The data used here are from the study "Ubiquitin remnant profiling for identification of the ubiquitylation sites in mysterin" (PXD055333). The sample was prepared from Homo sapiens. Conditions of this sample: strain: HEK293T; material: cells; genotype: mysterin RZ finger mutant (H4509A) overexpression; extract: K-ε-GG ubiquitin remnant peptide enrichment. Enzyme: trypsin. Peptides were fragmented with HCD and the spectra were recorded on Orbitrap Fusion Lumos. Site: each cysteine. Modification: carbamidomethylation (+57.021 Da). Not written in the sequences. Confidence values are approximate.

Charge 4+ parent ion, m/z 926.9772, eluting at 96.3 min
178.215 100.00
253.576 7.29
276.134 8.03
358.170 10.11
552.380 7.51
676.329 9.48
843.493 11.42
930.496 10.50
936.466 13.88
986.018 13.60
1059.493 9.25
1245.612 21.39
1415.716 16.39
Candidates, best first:
* FQQGK[GG]DLQQYVSVVVLDEVGLAEDSPK[GG]M[Oxidation]PLK (doubtful)
Ion assignments:
1245.612 y(10)
1415.716 y(12)
936.466 y(16) 2+
986.018 y(17) 2+
930.496 y(7)
276.134 b(2)